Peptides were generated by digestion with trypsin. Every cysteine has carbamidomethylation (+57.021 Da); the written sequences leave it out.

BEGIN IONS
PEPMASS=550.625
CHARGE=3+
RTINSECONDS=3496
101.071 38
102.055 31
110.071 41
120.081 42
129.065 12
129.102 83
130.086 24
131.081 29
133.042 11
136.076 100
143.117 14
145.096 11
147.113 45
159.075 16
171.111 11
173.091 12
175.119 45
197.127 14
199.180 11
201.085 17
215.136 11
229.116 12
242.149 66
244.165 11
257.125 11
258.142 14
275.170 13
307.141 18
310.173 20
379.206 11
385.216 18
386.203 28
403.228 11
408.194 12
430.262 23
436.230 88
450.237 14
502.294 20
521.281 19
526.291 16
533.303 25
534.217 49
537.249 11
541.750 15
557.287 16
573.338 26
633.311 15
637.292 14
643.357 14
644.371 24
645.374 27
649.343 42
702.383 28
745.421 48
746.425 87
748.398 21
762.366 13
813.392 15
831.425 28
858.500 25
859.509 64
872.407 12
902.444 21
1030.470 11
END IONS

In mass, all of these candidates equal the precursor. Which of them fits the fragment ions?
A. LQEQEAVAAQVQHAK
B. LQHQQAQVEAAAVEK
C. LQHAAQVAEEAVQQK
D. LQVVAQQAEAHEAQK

Candidate C: LQHAAQVAEEAVQQK.

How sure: almost certain, 99%
Ion assignments: 147.113 = y1 +K | 275.170 = y2 +Q | 403.228 = y3 +Q | 502.294 = y4 +V | 573.338 = y5 +A | 702.383 = y6 +E | 831.425 = y7 +E | 902.444 = y8 +A | 242.149 = b2 +LQ | 379.206 = b3 +H | 450.237 = b4 +A | 521.281 = b5 +A | 649.343 = b6 +Q | 748.398 = b7 +V | 129.102 = y1-H2O | 130.086 = y1-NH3 | 258.142 = y2-NH3 | 385.216 = y3-H2O | 386.203 = y3-NH3 | 408.194 = int(QHAA) | 101.071 = Q immonium | 102.055 = E immonium | 110.071 = H immonium